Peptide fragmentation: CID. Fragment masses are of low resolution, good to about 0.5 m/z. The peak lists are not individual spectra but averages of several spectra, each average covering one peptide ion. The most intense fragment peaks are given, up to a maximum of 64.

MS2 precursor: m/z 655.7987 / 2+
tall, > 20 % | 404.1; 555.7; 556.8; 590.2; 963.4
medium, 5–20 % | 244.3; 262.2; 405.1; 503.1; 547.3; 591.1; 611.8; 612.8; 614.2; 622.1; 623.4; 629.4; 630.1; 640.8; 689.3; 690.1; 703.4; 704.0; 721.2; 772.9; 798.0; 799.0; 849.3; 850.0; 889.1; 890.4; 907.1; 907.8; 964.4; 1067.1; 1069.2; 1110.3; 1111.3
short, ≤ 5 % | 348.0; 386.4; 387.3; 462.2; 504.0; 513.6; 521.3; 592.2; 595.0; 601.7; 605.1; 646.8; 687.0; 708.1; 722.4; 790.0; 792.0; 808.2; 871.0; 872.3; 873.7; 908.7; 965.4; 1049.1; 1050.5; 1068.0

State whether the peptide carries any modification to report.
Yes, the peptide carries oxidation on M3, carbamidomethylation on C5 and carbamidomethylation on C9.

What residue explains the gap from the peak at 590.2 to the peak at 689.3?
The residue matching the gap of 99.1 is valine (V), residue mass 99.1.

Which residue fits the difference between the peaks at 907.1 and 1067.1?
Spacing 160.0 -> cysteine (C) with carbamidomethylation, residue mass 160.0.

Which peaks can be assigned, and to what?
244.3	y_2 +PK
404.1	y_3 +C(cam)
503.1	y_4 +V
590.2	y_5 +S
689.3	y_6 +V
849.3	y_7 +C(cam)
963.4	y_8 +N
1110.3	y_9 +M(ox)
555.7	y_9(2+)
348.0	b_3 +SIM(ox)
462.2	b_4 +N
622.1	b_5 +C(cam)
721.2	b_6 +V
808.2	b_7 +S
907.1	b_8 +V
1067.1	b_9 +C(cam)
605.1	b_5-17
889.1	b_8-18
890.4	b_8-17
405.1	y_3 13C
504.0	y_4 13C
591.1	y_5 13C
964.4	y_8 13C
1068.0	b_9 13C
1111.3	y_9 13C

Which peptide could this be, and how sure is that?
SIM(ox)NC(cam)VSVC(cam)PK
Estimated probability: 0.99

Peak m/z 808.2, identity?
m/z 808.2 is b_7: the first 7 residues (SIMNCVS), charge 1+.

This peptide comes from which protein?
Succinate dehydrogenase iron-sulfur subunit (sdhB, P07014), residues 208 to 218.

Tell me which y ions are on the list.
y2, y3, y4, y5, y6, y7, y8 and y9.

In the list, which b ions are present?
b3, b4, b5, b6, b7, b8 and b9.